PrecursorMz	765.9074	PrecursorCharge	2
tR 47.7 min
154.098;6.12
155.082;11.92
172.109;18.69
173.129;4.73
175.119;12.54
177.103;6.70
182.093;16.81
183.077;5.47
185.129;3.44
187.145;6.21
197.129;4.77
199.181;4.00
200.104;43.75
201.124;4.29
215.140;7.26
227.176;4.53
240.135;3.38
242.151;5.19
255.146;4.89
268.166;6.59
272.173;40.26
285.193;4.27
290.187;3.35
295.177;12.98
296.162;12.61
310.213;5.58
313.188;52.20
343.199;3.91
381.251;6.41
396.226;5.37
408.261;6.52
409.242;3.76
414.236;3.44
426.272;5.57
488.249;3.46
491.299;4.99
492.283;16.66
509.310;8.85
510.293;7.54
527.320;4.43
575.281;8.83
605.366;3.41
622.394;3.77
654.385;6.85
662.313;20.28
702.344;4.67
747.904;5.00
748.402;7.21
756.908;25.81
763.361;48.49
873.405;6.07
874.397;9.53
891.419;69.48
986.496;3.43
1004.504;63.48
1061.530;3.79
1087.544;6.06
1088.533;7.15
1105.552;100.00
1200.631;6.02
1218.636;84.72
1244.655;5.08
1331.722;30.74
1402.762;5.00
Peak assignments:
  172.109 a2
  175.119 y1
  182.093 b2-H2O
  183.077 b2-NH3
  185.129 internal AI
  187.145 internal LT-CO
  197.129 internal LT-H2O
  199.181 internal IL-CO
  200.104 b2
  215.140 internal LT
  227.176 internal IL
  242.151 internal LQ
  255.146 y2-NH3
  272.173 y2
  285.193 a3
  295.177 b3-H2O
  296.162 b3-NH3
  313.188 b3
  343.199 internal TLQ
  408.261 b4-H2O
  409.242 b4-NH3
  426.272 b4
  488.249 y4
  509.310 b5-H2O
  510.293 b5-NH3
  527.320 b5
  575.281 y5
  622.394 b6-H2O
  662.313 y6
  756.908 p-H2O 2+
  763.361 y7
  873.405 y8-H2O
  874.397 y8-NH3
  891.419 y8
  986.496 y9-H2O
  1004.504 y9
  1087.544 y10-H2O
  1088.533 y10-NH3
  1105.552 y10
  1200.631 y11-H2O
  1218.636 y11
  1331.722 y12
  1402.762 y13
Proposed sequence: QAILTLQTSSSEPR (near certain, 99%)
Modifications: none; Elemental formula: C64H111N19O24; Calculated mass: 1529.8049 Da; Precursor neutral mass: 1529.800 Da; Order taken from the database: S11-E12

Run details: Digestion was done with trypsin. Setup: Orbitrap Fusion, HCD.